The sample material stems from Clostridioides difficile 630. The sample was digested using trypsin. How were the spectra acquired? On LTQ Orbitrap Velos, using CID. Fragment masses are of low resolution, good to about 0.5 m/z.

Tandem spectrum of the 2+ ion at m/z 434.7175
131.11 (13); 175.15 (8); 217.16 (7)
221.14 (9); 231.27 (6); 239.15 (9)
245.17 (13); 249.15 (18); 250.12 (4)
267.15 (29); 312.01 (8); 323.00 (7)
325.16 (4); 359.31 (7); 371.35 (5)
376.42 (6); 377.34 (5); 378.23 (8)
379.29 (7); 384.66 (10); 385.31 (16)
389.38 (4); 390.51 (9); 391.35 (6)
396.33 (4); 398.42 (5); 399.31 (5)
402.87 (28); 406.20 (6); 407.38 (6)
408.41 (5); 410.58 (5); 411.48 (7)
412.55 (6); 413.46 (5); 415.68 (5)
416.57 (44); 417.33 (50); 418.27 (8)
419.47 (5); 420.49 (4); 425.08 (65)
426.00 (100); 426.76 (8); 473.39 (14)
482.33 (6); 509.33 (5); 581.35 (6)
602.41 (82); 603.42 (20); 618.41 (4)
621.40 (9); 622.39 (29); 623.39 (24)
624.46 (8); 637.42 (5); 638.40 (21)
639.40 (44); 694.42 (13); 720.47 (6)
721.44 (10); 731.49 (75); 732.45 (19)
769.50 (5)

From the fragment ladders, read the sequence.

The precursor at m/z 434.7175, charge 2+, has a neutral mass of 867.420 Da.

Here is the y series, read from the C-terminus and starting from water plus a proton (19.018):
y1 175.15: +156.13 = R
y3 359.31: +184.16 = a gap that could be A + L/I, or P + S
y4 473.39: +114.08 = N
y5 602.41: +129.02 = E
y6 731.49: +129.08 = E
MH+ minus the last y ion: 136.94 = H

Here is the b series, read from the N-terminus and starting from a proton (1.007):
b2 267.15: +266.14 = a gap that could be C + Y, or E + H
b3 396.33: +129.18 = E
b5 581.35: +185.02 = a gap that could be A + N, or G + K/Q
b6 694.42: +113.07 = L/I
Spacing between the final b ion and MH+ minus water: 156.00 = R

Across the two ladders, b 581.35 to the complement of y 359.31: 71.23 = A

HEENALR, calculated mass 867.420 Da, is the peptide that was matched. Caveat: nothing in these steps tells L from I.

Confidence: confident
Matched peaks: y1 at 175.15, y3 at 359.31, y4 at 473.39, y5 at 602.41, y6 at 731.49, b2 at 267.15, b3 at 396.33, b5 at 581.35, b6 at 694.42, b2-H2O at 249.15, b3-H2O at 378.23, a2 at 239.15, a4 at 482.33, p-H2O++ at 426.00, y5 isotope at 603.42, y6 isotope at 732.45